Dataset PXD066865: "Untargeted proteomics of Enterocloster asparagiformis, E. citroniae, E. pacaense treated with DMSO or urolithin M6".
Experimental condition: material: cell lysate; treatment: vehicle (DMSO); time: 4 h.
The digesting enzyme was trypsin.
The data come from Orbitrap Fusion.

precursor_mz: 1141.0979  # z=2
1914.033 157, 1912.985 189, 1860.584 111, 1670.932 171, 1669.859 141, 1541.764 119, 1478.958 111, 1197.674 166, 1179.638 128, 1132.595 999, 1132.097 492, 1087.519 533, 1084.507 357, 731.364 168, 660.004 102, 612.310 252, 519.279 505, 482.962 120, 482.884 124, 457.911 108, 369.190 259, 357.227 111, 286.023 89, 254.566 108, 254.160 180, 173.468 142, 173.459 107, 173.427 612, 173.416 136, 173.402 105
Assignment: RPDKDAQLVAESIAQQLENR 60%
Precursor neutral mass: 2280.181 Da
Ions assigned: 254.160 (b(2)); 369.190 (b(3)); 612.310 (b(5)); 1132.097 (prec-H2O(2+)); 1132.595 (prec-NH3(2+)); 1669.859 (y(15)); 1912.985 (y(17))